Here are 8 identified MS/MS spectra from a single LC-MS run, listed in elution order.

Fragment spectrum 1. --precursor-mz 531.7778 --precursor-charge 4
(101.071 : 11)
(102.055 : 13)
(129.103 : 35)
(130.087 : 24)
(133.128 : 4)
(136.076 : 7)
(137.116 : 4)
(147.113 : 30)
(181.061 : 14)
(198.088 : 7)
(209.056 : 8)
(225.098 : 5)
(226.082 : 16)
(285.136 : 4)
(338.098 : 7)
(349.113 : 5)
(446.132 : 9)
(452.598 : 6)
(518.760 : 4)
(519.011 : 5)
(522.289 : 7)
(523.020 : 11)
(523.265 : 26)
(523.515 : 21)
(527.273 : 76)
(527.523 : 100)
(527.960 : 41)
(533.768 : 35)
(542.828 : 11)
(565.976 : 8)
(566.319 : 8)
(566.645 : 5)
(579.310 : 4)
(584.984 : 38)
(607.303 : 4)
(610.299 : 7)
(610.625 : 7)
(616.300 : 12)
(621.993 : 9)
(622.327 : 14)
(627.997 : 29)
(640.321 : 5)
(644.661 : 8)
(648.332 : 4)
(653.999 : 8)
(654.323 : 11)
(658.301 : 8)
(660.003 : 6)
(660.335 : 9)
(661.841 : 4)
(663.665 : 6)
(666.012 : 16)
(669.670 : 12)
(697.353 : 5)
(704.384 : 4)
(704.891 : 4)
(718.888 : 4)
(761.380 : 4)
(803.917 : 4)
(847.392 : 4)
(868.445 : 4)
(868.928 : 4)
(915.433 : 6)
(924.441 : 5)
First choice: QNEGNPERDKERPVQSLK
Match probability: 0.90
Source protein: Periphilin-1 (PPHLN1, Q8NEY8); Observed mass: 2123.082 Da
Assigned peaks:
| m/z | ion |
|---|---|
| 147.113 | y1 |
| 542.828 | y9^2 |
| 452.598 | y11^3 |
| 527.960 | y13^3 |
| 565.976 | y14^3 |
| 584.984 | y15^3 |
| 627.997 | y16^3 |
| 666.012 | y17^3 |
| 660.003 | b17^3 |
| 129.103 | y1-H2O |
| 130.087 | y1-NH3 |
| 225.098 | b2-H2O |
| 226.082 | b2-NH3 |
| 924.441 | b16-NH3^2 |
| 101.071 | a1 |
| 527.273 | precursor-H2O^4 |
| 527.523 | precursor-NH3^4 |
| 102.055 | Imm-E |
| 660.335 | b17^3 M+1 |

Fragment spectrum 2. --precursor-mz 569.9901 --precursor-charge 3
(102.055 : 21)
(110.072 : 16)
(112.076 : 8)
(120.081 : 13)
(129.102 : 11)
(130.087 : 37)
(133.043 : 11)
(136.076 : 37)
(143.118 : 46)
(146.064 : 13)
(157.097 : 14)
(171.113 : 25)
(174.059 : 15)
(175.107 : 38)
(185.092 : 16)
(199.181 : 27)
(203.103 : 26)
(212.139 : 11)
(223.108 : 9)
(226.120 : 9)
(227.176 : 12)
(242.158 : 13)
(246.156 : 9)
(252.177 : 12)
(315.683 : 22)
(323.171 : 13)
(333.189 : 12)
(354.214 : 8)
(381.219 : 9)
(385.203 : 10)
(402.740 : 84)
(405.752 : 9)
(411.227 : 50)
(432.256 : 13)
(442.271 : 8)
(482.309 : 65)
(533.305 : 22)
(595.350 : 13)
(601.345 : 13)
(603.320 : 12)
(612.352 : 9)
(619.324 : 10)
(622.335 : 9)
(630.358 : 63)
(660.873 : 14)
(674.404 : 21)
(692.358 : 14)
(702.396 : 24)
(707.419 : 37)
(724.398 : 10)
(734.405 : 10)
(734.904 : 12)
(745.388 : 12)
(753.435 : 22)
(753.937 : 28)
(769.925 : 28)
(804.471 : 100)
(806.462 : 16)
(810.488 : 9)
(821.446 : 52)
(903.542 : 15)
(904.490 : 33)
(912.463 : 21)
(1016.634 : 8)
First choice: TTTGPPHLVPPQPLPR
Match probability: 0.90
Source protein: Transcription termination factor 2 (TTF2, Q9UNY4); Observed mass: 1706.948 Da
Assigned peaks:
| m/z | ion |
|---|---|
| 482.309 | y4 |
| 707.419 | y6 |
| 354.214 | y6^2 |
| 804.471 | y7 |
| 402.740 | y7^2 |
| 903.542 | y8 |
| 1016.634 | y9 |
| 674.404 | y12^2 |
| 753.435 | y14^2 |
| 203.103 | b2 |
| 904.490 | b9 |
| 185.092 | b2-H2O |
| 175.107 | a2 |
| 323.171 | internal-PPQ |
| 533.305 | internal-PPQPL |
| 630.358 | internal-PPQPLP |
| 110.072 | Imm-H |
| 753.937 | y14^2 M+1 |

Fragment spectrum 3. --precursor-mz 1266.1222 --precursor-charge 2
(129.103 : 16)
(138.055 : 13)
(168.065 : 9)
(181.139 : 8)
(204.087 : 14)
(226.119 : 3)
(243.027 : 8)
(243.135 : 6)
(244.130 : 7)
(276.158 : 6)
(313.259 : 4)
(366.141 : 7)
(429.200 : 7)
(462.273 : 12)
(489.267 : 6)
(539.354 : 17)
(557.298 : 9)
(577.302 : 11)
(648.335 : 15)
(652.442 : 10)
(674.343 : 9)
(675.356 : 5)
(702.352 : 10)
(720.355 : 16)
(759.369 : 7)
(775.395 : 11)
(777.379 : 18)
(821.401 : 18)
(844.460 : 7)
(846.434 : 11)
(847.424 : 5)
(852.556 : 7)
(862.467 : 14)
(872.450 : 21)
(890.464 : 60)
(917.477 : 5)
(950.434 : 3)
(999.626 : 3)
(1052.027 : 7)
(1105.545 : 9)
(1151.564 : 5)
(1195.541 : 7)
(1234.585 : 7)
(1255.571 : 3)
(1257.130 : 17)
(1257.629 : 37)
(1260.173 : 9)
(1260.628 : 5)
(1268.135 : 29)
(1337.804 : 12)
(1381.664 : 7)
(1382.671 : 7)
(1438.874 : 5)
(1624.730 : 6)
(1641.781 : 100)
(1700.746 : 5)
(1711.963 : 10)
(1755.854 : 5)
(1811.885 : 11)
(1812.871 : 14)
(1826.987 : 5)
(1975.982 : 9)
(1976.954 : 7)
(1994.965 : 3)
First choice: ELADKYGIPYFETSAATGQNVEK
Match probability: 0.99
Source protein: Ras-related protein Rab-27B (RAB27B, O00194); Observed mass: 2530.230 Da
Assigned peaks:
| m/z | ion |
|---|---|
| 276.158 | y2 |
| 489.267 | y4 |
| 674.343 | y6 |
| 775.395 | y7 |
| 846.434 | y8 |
| 917.477 | y9 |
| 1105.545 | y11 |
| 1234.585 | y12 |
| 1381.664 | y13 |
| 1641.781 | y15 |
| 821.401 | y15^2 |
| 1811.885 | y17 |
| 1052.027 | y19^2 |
| 243.135 | b2 |
| 429.200 | b4 |
| 557.298 | b5 |
| 720.355 | b6 |
| 777.379 | b7 |
| 890.464 | b8 |
| 129.103 | y1-H2O |
| 1624.730 | y15-NH3 |
| 702.352 | b6-H2O |
| 759.369 | b7-H2O |
| 872.450 | b8-H2O |
| 862.467 | a8 |
| 1257.130 | precursor-H2O^2 |
| 1257.629 | precursor-NH3^2 |
| 244.130 | internal-DK |
| 462.273 | internal-KYGI |
| 1382.671 | y13 M+1 |

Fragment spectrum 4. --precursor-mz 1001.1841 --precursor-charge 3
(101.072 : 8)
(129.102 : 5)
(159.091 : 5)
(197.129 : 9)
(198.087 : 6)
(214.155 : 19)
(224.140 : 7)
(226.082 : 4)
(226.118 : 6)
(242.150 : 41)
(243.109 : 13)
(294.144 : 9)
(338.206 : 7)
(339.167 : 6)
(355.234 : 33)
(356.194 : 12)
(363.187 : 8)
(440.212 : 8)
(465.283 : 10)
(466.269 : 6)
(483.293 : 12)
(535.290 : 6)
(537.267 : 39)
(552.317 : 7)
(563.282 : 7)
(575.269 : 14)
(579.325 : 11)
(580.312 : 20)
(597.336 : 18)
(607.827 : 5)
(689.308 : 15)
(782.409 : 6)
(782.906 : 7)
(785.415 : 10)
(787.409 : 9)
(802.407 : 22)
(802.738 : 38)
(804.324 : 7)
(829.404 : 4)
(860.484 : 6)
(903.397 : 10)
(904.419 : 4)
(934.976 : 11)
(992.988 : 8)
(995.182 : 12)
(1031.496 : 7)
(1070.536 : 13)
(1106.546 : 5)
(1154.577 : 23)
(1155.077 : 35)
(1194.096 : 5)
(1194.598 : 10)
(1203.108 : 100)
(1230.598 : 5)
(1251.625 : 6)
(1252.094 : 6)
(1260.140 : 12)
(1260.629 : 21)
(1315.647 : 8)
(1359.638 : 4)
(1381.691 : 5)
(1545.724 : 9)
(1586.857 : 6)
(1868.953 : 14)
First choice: QLLQNPPAGVDPIIWEQAKVDNPDSEK
Match probability: 0.99
Source protein: Nucleoporin p54 (NUP54, Q7Z3B4); Observed mass: 3000.530 Da
Assigned peaks:
| m/z | ion |
|---|---|
| 363.187 | y3 |
| 575.269 | y5 |
| 689.308 | y6 |
| 804.324 | y7 |
| 903.397 | y8 |
| 1031.496 | y9 |
| 1230.598 | y11 |
| 1359.638 | y12 |
| 1545.724 | y13 |
| 1868.953 | y16 |
| 934.976 | y16^2 |
| 1070.536 | y19^2 |
| 1154.577 | y21^2 |
| 1203.108 | y22^2 |
| 1260.140 | y23^2 |
| 242.150 | b2 |
| 355.234 | b3 |
| 483.293 | b4 |
| 597.336 | b5 |
| 129.102 | y1-H2O |
| 1194.096 | y22-H2O^2 |
| 1194.598 | y22-NH3^2 |
| 1251.625 | y23-NH3^2 |
| 1315.647 | y24-NH3^2 |
| 224.140 | b2-H2O |
| 338.206 | b3-NH3 |
| 465.283 | b4-H2O |
| 466.269 | b4-NH3 |
| 579.325 | b5-H2O |
| 580.312 | b5-NH3 |
| 101.072 | a1 |
| 214.155 | a2 |
| 995.182 | precursor-H2O^3 |
| 226.118 | internal-PAG |
| 243.109 | internal-QN |
| 356.194 | internal-LQN |
| 440.212 | internal-PAGVD |
| 537.267 | internal-PPAGVD |
| 159.091 | Imm-W |
| 1155.077 | y21^2 M+1 |

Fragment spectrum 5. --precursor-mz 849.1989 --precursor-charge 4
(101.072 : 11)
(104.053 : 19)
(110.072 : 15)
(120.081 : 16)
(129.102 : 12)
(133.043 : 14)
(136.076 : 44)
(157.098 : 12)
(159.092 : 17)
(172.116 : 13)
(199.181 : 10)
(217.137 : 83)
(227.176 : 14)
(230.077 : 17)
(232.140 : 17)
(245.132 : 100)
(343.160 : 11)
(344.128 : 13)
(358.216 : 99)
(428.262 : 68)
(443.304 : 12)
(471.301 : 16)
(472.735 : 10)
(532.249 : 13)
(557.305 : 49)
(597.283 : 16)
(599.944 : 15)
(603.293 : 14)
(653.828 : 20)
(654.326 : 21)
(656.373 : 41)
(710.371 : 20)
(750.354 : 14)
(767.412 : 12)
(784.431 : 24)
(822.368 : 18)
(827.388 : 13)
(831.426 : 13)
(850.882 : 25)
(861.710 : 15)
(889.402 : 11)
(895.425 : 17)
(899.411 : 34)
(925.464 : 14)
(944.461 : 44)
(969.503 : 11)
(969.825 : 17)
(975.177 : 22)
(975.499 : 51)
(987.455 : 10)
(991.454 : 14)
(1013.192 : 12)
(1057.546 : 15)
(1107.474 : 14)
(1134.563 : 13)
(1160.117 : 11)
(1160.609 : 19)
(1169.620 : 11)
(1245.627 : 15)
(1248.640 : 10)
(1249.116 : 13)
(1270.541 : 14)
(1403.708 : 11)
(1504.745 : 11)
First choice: MLLLPSAADGRGTAITHALTSASTLC(+57.02)QVEPVGR
Match probability: 0.90
Source protein: DnaJ homolog subfamily C member 2 (DNAJC2, Q99543); Observed mass: 3392.766 Da
Assigned peaks:
| m/z | ion |
|---|---|
| 232.140 | y2 |
| 428.262 | y4 |
| 557.305 | y5 |
| 656.373 | y6 |
| 784.431 | y7 |
| 944.461 | y8 |
| 472.735 | y8^2 |
| 1057.546 | y9 |
| 1245.627 | y11 |
| 1403.708 | y13 |
| 1504.745 | y14 |
| 245.132 | b2 |
| 358.216 | b3 |
| 471.301 | b4 |
| 969.503 | b10 |
| 767.412 | y7-NH3 |
| 1160.117 | b24-H2O^2 |
| 1160.609 | b24-NH3^2 |
| 217.137 | a2 |
| 443.304 | a4 |
| 129.102 | internal-VG-CO |
| 157.098 | internal-VG |
| 199.181 | internal-LL-CO |
| 227.176 | internal-LL |
| 101.072 | Imm-Q |
| 104.053 | Imm-M |
| 110.072 | Imm-H |
| 133.043 | Imm-C(cam) |

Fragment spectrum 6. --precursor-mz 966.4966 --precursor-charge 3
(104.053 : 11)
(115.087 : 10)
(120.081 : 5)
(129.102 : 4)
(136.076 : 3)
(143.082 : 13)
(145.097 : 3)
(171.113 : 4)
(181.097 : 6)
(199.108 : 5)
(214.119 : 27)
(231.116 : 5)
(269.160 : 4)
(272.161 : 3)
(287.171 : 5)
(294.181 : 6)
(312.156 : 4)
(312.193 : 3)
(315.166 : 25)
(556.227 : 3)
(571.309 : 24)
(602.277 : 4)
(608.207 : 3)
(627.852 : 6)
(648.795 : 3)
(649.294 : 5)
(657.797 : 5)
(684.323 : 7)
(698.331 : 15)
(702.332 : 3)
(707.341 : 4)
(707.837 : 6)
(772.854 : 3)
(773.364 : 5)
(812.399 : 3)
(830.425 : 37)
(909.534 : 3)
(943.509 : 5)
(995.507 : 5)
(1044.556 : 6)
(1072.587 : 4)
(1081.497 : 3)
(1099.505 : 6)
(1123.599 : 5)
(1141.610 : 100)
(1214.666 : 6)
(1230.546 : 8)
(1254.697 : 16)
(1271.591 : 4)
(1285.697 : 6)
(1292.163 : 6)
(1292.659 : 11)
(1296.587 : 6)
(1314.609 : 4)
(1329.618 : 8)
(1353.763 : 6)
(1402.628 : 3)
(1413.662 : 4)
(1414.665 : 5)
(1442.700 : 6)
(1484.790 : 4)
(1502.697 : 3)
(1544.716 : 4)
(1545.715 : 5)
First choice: (+43.01)-VATPVDWKDGDSVMVLPTIPEEEAKK
Match probability: 0.90
Source protein: Peroxiredoxin-6 (PRDX6, P30041); Observed mass: 2896.468 Da
Assigned peaks:
| m/z | ion |
|---|---|
| 830.425 | y7 |
| 943.509 | y8 |
| 1044.556 | y9 |
| 1141.610 | y10 |
| 571.309 | y10^2 |
| 1254.697 | y11 |
| 627.852 | y11^2 |
| 1353.763 | y12 |
| 1484.790 | y13 |
| 1292.163 | y23^2 |
| 143.082 | b1 |
| 214.119 | b2 |
| 315.166 | b3 |
| 812.399 | b7 |
| 1314.609 | b12 |
| 657.797 | b12^2 |
| 1413.662 | b13 |
| 707.341 | b13^2 |
| 1544.716 | b14 |
| 772.854 | b14^2 |
| 129.102 | y1-H2O |
| 1123.599 | y10-H2O |
| 1296.587 | b12-H2O |
| 648.795 | b12-H2O^2 |
| 649.294 | b12-NH3^2 |
| 698.331 | b13-H2O^2 |
| 115.087 | a1 |
| 287.171 | a3 |
| 171.113 | internal-TP-CO |
| 181.097 | internal-TP-H2O |
| 199.108 | internal-TP |
| 231.116 | internal-VM |
| 294.181 | internal-LPT-H2O |
| 312.156 | internal-PVD |
| 312.193 | internal-LPT |
| 556.227 | internal-PEEEA |
| 684.323 | internal-PEEEAK |
| 104.053 | Imm-M |
| 707.837 | b13^2 M+1 |
| 1292.659 | y23^2 M+1 |
| 1414.665 | b13 M+1 |
| 1545.715 | b14 M+1 |

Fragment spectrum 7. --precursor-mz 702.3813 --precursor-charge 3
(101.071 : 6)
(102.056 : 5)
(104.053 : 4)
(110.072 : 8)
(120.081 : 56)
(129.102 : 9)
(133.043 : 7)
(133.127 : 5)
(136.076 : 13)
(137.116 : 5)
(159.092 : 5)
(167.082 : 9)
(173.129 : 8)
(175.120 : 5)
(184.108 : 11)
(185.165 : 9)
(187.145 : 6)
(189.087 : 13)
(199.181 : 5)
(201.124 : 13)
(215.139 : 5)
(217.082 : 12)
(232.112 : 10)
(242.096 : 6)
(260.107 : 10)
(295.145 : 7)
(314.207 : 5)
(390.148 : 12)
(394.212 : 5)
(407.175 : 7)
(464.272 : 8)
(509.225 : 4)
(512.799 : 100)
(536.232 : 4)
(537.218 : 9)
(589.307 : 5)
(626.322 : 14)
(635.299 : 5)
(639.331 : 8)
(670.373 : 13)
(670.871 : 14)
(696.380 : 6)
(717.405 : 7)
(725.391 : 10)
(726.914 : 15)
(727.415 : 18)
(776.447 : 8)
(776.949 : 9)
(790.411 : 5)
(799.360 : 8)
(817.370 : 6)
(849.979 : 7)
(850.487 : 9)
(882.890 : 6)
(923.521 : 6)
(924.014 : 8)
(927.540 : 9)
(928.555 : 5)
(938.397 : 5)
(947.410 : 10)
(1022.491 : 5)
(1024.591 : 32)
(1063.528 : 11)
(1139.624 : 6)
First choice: QMFFVISLDPPIKQGQTR
Match probability: 0.99
Source protein: FACT complex subunit SSRP1 (SSRP1, Q08945); Observed mass: 2104.122 Da
Assigned peaks:
| m/z | ion |
|---|---|
| 175.120 | y1 |
| 589.307 | y5 |
| 717.405 | y6 |
| 927.540 | y8 |
| 464.272 | y8^2 |
| 1024.591 | y9 |
| 512.799 | y9^2 |
| 1139.624 | y10 |
| 670.373 | y12^2 |
| 726.914 | y13^2 |
| 776.447 | y14^2 |
| 849.979 | y15^2 |
| 923.521 | y16^2 |
| 260.107 | b2 |
| 407.175 | b3 |
| 242.096 | b2-H2O |
| 390.148 | b3-NH3 |
| 536.232 | b4-H2O |
| 537.218 | b4-NH3 |
| 635.299 | b5-H2O |
| 1063.528 | b9-H2O |
| 101.071 | a1 |
| 232.112 | a2 |
| 696.380 | precursor-H2O^3 |
| 173.129 | internal-IS-CO |
| 201.124 | internal-IS |
| 295.145 | internal-FF |
| 314.207 | internal-ISL |
| 394.212 | internal-FFV |
| 104.053 | Imm-M |
| 120.081 | Imm-F |
| 670.871 | y12^2 M+1 |
| 727.415 | y13^2 M+1 |
| 776.949 | y14^2 M+1 |
| 850.487 | y15^2 M+1 |

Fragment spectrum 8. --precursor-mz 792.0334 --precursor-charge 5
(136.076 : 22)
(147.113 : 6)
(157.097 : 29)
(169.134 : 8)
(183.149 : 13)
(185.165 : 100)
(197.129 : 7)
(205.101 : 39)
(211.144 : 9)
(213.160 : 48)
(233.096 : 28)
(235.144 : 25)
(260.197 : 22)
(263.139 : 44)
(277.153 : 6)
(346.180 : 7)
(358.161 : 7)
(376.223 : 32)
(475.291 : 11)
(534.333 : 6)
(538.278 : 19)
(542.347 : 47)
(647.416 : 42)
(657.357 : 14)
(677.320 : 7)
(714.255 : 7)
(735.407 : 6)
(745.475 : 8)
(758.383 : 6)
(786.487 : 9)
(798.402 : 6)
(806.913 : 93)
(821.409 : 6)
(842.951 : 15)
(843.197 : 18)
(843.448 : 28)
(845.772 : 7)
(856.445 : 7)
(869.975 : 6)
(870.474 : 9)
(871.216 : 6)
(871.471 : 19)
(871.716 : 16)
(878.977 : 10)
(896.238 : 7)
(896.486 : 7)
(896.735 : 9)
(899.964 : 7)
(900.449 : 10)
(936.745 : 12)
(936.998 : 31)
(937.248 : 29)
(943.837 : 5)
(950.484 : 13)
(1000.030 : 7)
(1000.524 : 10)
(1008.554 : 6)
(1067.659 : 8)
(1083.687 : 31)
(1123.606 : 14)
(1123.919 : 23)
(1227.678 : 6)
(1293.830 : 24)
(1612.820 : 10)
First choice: VIYVLPMLTIKEDKGTGVVTSVPSDSPDDIAALRDLK
Match probability: 0.90
Source protein: Leucine--tRNA ligase, cytoplasmic (LARS1, Q9P2J5); Observed mass: 3955.131 Da
Assigned peaks:
| m/z | ion |
|---|---|
| 147.113 | y1 |
| 260.197 | y2 |
| 786.487 | y7 |
| 657.357 | y12^2 |
| 758.383 | y14^2 |
| 1612.820 | y15 |
| 806.913 | y15^2 |
| 538.278 | y15^3 |
| 856.445 | y16^2 |
| 899.964 | y17^2 |
| 950.484 | y18^2 |
| 1000.030 | y19^2 |
| 213.160 | b2 |
| 376.223 | b3 |
| 475.291 | b4 |
| 798.402 | y15-NH3^2 |
| 185.165 | a2 |
| 346.180 | internal-MLT |
| 136.076 | Imm-Y |
| 1000.524 | y19^2 M+1 |

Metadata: The sample was prepared from Homo sapiens. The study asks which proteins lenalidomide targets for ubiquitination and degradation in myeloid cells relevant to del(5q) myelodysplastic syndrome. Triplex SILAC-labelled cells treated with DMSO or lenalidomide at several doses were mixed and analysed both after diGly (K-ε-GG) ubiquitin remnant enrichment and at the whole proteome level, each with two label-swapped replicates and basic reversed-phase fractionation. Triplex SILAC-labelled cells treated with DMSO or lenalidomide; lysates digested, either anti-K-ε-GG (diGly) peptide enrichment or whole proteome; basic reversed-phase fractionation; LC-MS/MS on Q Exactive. Experimental condition: extract: whole proteome; method: triplex SILAC (light/medium/heavy), basic reversed-phase fractionation, Q Exactive; silac mix: light DMSO, medium lenalidomide 1 uM, heavy lenalidomide 10 uM; fraction: 07. Proteolytic enzyme: trypsin. The data were collected using HCD fragmentation.